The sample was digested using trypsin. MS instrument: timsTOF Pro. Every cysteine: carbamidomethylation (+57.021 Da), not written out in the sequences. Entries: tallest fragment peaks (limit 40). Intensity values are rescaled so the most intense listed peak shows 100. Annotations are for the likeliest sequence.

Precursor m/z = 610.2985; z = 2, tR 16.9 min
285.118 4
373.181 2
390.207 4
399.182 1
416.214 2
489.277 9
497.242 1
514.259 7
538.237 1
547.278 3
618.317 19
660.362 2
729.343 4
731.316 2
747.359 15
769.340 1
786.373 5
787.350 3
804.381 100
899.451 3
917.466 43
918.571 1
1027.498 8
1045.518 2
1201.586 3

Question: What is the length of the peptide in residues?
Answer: Its length is 11 residues.

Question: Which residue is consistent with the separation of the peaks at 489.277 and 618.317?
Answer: Peak-to-peak difference 129.040; matches glutamate (E), residue mass 129.043.

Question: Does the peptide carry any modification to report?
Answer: No, none.

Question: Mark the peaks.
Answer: y3 390.207; y4 489.277; y5 618.317; y6 747.359; y7 804.381; y8 917.466; y9 1045.518; b4 416.214; b7 731.316; y3-NH3 373.181; y6-H2O 729.343; y7-H2O 786.373; y7-NH3 787.350; y8-H2O 899.451; y9-H2O 1027.498; y9-H2O(2+) 514.259; b3-H2O 285.118; b4-NH3 399.182

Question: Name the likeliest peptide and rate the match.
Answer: SSQLGEEVNTR
P(correct): 99%

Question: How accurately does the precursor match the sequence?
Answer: Against the calculated m/z of 610.2993, the error is -1.3 ppm.